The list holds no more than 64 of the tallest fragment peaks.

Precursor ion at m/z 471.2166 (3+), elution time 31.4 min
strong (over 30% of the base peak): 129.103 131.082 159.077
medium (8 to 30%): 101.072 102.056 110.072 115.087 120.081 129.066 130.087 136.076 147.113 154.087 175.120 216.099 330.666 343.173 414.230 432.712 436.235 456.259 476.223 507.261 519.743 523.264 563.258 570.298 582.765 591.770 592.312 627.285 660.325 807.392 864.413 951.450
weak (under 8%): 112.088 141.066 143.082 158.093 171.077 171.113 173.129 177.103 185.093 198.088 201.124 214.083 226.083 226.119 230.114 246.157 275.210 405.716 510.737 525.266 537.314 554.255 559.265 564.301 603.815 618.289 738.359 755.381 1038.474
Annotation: AG-CO internal (101.072), imm. H (110.072), imm. R-NH3 (112.088), AA-CO internal (115.087), imm. F (120.081), AG internal (129.066), a(2)+ (131.082), b(2)-H2O+ (141.066), AA internal (143.082), y(1)-NH3+ (158.093), b(2)+ (159.077), y(1)+ (175.120), AGS-H2O internal (198.088), AGS internal (216.099), b(3)+ (230.114), y(2)+ (246.157), y(5)++ (330.666), y(7)++ (432.712), y(3)+ (436.235), y(8)++ (476.223), y(9)-H2O++ (510.737), y(9)++ (519.743), y(4)+ (523.264), y(10)-H2O++ (554.255), y(10)++ (563.258), y(11)-H2O++ (582.765), y(11)++ (591.770), y(12)-H2O++ (618.289), y(12)++ (627.285), y(5)+ (660.325), y(6)+ (807.392), y(7)+ (864.413), y(8)+ (951.450), y(9)+ (1038.474)
What it could be:
1. SAAGSSSGFHSW[Trp->Kynurenin]AR, very likely, 90%
Modified residues: oxidation to kynurenine on W12
Precursor error: +0.2 ppm
Intensity explained: 63%
Species: Mus musculus
Neutral mass: 1410.628 Da

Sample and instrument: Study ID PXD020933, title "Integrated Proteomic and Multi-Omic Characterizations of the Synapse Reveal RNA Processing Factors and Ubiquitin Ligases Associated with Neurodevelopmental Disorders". The study's record names Homo sapiens and Mus musculus. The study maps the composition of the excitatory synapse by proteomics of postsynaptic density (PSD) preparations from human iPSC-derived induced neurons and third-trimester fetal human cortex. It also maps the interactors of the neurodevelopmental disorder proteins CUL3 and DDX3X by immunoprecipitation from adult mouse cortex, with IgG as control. The sample: material: cortex; genotype: wild type; treatment: immunoprecipitation with anti-CUL3; time: adult; extract: immunoprecipitate. Digested with trypsin. Instrument: Q Exactive (fragmentation by HCD).